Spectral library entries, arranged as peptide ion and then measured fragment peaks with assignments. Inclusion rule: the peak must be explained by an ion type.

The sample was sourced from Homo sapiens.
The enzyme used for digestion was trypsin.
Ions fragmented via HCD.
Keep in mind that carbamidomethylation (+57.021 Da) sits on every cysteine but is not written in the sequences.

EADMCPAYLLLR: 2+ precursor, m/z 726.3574
102.055: 0.015 [a1]; 104.053: 0.014 [M immonium]; 133.043: 0.053 [C(cam) immonium]; 136.076: 0.019 [Y immonium]; 173.093: 0.035 [a2]
175.119: 0.058 [y1]; 183.077: 0.033 [b2-H2O]; 288.204: 0.020 [y2]; 292.078: 0.018 [internal-MC]; 298.103: 0.112 [b3-H2O]
316.114: 0.136 [b3]; 401.287: 0.036 [y3]; 407.106: 0.018 [internal-DMC]; 423.265: 0.044 [y7^2+]; 429.145: 0.064 [b4-H2O]
447.156: 0.034 [b4]; 503.282: 0.056 [y8^2+]; 514.372: 0.062 [y4]; 589.176: 0.027 [b5-H2O]; 607.186: 0.030 [b5]
677.432: 0.050 [y5]; 748.471: 0.035 [y6]; 845.525: 1.000 [y7]; 1005.555: 0.282 [y8]; 1136.597: 0.071 [y9]
1251.618: 0.084 [y10]
Confidence: 99%

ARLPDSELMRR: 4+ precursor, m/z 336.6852
112.087: 0.052 [R-NH3 immonium]; 175.118: 0.385 [y1]; 189.086: 0.118 [internal-SE-CO]; 211.119: 0.860 [b2-NH3]; 213.086: 0.161 [internal-PD]
217.082: 0.053 [internal-SE]; 228.145: 1.000 [b2]; 288.175: 0.308 [y4^2+]; 313.234: 0.289 [a3]; 314.193: 0.037 [y2-NH3]
326.168: 0.039 [internal-LPD]; 341.229: 0.719 [b3]; 352.697: 0.047 [y5^2+]; 387.207: 0.043 [y6-H2O^2+]; 396.212: 0.825 [y6^2+]
421.254: 0.302 [b4-NH3]; 444.720: 0.217 [y7-H2O^2+]; 453.726: 0.441 [y7^2+]; 493.246: 0.137 [y8-H2O^2+]; 553.308: 0.112 [b5]
558.319: 0.191 [y4-NH3]; 687.359: 0.036 [y5-NH3]
Confidence: 99%